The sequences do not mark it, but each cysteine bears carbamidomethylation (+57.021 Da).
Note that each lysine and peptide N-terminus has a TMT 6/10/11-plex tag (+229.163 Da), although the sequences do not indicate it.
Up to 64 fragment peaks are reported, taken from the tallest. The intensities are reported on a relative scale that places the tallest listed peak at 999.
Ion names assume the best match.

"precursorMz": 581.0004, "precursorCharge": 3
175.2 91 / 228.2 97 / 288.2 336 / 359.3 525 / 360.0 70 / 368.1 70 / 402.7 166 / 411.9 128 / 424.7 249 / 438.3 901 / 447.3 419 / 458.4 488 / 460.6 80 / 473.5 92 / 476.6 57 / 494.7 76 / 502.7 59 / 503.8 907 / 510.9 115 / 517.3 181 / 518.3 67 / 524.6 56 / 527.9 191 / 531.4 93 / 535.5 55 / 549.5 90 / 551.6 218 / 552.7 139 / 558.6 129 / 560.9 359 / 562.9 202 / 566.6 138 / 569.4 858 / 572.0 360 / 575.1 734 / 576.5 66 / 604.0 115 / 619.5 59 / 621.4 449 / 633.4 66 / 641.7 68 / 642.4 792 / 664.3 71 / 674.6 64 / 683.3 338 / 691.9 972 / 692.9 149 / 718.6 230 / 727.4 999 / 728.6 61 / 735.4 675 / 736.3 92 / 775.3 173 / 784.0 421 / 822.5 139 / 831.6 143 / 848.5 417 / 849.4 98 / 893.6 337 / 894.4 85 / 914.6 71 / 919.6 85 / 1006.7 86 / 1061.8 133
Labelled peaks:
175.2,y1
288.2,y2
359.3,y3
458.4,y4
621.4,y5
735.4,y6
368.1,y6 2+
848.5,y7
424.7,y7 2+
919.6,y8
460.6,y8 2+
510.9,y9 2+
517.3,b3
664.3,b4
822.5,b6
411.9,b6 2+
893.6,b7
447.3,b7 2+
1006.7,b8
503.8,b8 2+
560.9,b9 2+
642.4,b10 2+
691.9,b11 2+
727.4,b12 2+
784.0,b13 2+
604.0,y11-H2O 2+
438.3,b7-H2O 2+
494.7,b8-H2O 2+
633.4,b10-H2O 2+
575.1,p-H2O 3+
518.3,b3 iso1
736.3,y6 iso1
849.4,y7 iso1
894.4,b7 iso1
Interpretation: STVFGTALNYVALR - 99%
Share of listed intensity explained: 72%; Bond coverage: 11 of 13; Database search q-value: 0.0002; Taxon: Mus musculus; Measured neutral mass: 1739.979 Da; Residues the ladder does not order: S1-V3

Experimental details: Sample: Mus musculus. Biotinylated probe pulldowns from NIH3T3 cell lysates; on-bead reduction, alkylation and trypsin digestion; C18 stage-tip desalting; TMT6/TMT10 labelling or label-free; Orbitrap Eclipse with real-time search and Q Exactive HF. Sample conditions: strain: NIH3T3; material: cell lysate; extract: biotinylated 20(S)-hydroxycholesterol probe pulldown; method: TMT10plex labelling, real-time search. The peptides result from digestion with trypsin. Fragmentation = CID. Fragment masses are of low resolution, good to about 0.5 m/z.